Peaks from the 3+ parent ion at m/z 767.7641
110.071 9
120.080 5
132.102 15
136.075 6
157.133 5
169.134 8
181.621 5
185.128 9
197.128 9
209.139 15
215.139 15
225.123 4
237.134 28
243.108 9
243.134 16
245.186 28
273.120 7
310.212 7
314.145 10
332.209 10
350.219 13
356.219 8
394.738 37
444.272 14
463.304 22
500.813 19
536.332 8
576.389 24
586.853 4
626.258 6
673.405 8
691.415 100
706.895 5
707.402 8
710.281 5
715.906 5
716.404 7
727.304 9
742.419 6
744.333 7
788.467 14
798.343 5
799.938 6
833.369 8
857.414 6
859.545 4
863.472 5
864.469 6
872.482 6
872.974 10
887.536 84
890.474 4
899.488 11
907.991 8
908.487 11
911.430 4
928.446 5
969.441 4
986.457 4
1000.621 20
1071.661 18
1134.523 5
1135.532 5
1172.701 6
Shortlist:
1. HVLLLDPVLATGNSANQAIELL (prob. 0.99)
Chemical formula: C103H173N27O32
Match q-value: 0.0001
Observed mass: 2300.270 Da
Residues whose order the peaks leave open: H1-V2, G12-S14, A15-Q17, I19-E20
Fragment ions: y1 132.102 | y2 245.186 | b2 237.134 | b3 350.219 | b4 463.304 | b5 576.389 | b6 691.415 | b7 788.467 | b7++ 394.738 | b8 887.536 | b8++ 444.272 | b9 1000.621 | b9++ 500.813 | b10 1071.661 | b10++ 536.332 | b11 1172.701 | b11++ 586.853 | b14++ 715.906 | b17++ 872.482 | b18++ 907.991 | y3-H2O 356.219 | b3-H2O 332.209 | b6-H2O 673.405 | b14-H2O++ 706.895 | b15-H2O++ 742.419 | b16-NH3++ 799.938 | b17-H2O++ 863.472 | b18-NH3++ 899.488 | a2 209.139 | a8 859.545 | int LA-CO 157.133 | int PV-CO 169.134 | int LA 185.128 | int PV 197.128 | int IE-CO 215.139 | int IE-H2O 225.123 | int NQ 243.108 | int IE 243.134 | int TGN 273.120 | int PVL 310.212 | int ANQ 314.145 | imm. H 110.071 | b14-H2O++ iso1 707.402 | b14++ iso1 716.404 | b18++ iso1 908.487

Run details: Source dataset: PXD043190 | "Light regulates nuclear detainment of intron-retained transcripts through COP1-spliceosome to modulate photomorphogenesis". Species of origin: Arabidopsis thaliana. The sample: genotype: DCS3 overexpression (HA tag); treatment: immunoprecipitation bait DCS3 (HA tag). Digested with trypsin. Spectra were acquired by HCD fragmentation; the instrument was Orbitrap Fusion.